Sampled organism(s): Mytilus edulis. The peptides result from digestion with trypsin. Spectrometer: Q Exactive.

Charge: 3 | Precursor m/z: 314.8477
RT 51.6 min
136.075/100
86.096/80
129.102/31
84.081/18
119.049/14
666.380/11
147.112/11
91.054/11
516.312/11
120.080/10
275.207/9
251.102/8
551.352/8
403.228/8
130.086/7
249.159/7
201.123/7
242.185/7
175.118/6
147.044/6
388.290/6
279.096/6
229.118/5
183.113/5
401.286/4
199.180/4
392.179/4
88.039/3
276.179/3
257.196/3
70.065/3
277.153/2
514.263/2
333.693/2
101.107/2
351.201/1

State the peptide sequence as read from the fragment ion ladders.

Precursor m/z 314.8477, charge 3+, neutral mass 941.521 Da.

y-ion series, C-terminus onward, starting at 19.018 (water plus a proton):
y1 147.112: +128.094 = K
y2 275.207: +128.095 = K
y3 388.290: +113.083 = L/I
y4 551.352: +163.062 = Y
y5 666.380: +115.028 = D
From: last y ion; to: whole peptide (MH+); difference: 276.15 = possibly L/I + Y (order not shown)

Reading the b ions from the N-terminus, with a proton (1.007) as the start:
b2 277.153: +276.146 = possibly L/I + Y (order not shown)
b3 392.179: +115.026 = D

Together the steps give [276.146 Da]DYLKK, with each open stretch written as its mass. L = Leu or Ile.

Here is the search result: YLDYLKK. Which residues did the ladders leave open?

The gap of 276.146 is YL, calculated 276.147.
Peptide mass: 941.522 Da (calculated).

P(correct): 99%
Ions assigned: 136.075 immonium Y; 86.096 immonium L/I; 129.102 y1-18; 84.081 immonium K-17; 666.380 y5; 147.112 y1; 275.207 y2; 251.102 int DY-28; 551.352 y4; 130.086 y1-17; 249.159 a2; 201.123 int LD-28; 242.185 int LK; 388.290 y3; 279.096 int DY; 229.118 int LD; 392.179 b3; 88.039 immonium D; 276.179 y4(2+); 257.196 y2-18; 277.153 b2; 333.693 y5(2+); 101.107 immonium K